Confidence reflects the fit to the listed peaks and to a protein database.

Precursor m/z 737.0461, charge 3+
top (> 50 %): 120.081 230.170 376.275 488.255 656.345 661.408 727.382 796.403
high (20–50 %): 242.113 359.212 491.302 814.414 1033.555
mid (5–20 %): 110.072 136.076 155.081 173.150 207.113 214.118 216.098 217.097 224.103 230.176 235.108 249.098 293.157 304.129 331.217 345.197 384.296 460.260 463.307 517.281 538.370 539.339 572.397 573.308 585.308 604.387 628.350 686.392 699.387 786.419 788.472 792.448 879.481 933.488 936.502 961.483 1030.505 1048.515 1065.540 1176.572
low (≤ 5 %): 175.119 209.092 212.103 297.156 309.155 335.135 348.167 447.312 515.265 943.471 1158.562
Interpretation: [TMT6plex]-EEPAASFSQPGSMGLDK[TMT6plex]
Match probability: 0.99
Modified residues: a TMT 6/10/11-plex tag on the N-terminus and a TMT 6/10/11-plex tag on K17
Molecular formula: C90[13C]8H155N21[15N]2O32S
Precursor mass error: +1.2 ppm
Intensity explained: 83%
Bonds covered: 16 of 16
Protein: Multiple coagulation factor deficiency protein 2 (MCFD2, Q8NI22)
Protein's organism: Homo sapiens
Specificity: one end was not made by the enzyme
Interpreted peaks: 376.275 (y1+); 491.302 (y2+); 604.387 (y3+); 661.408 (y4+); 792.448 (y5+); 879.481 (y6+); 936.502 (y7+); 1033.555 (y8+); 517.281 (y8++); 359.212 (b1+); 488.255 (b2+); 585.308 (b3+); 656.345 (b4+); 727.382 (b5+); 814.414 (b6+); 961.483 (b7+); 1048.515 (b8+); 1176.572 (b9+); 796.403 (b6-H2O+); 943.471 (b7-H2O+); 1030.505 (b8-H2O+); 1158.562 (b9-H2O+); 331.217 (a1+); 460.260 (a2+); 628.350 (a4+); 699.387 (a5+); 786.419 (a6+); 933.488 (a7+); 155.081 (internal PG); 207.113 (internal SF-CO); 216.098 (internal SQ); 217.097 (internal SF-H2O); 224.103 (internal PGS-H2O); 235.108 (internal SF); 242.113 (internal PGS); 120.081 (immonium F); 230.170 (cleaved tag)

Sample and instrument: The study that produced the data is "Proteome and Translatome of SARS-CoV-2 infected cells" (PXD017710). Material from Homo sapiens was analysed. Digest: trypsin. Instrument used: Q Exactive HF. Fragmentation used: HCD.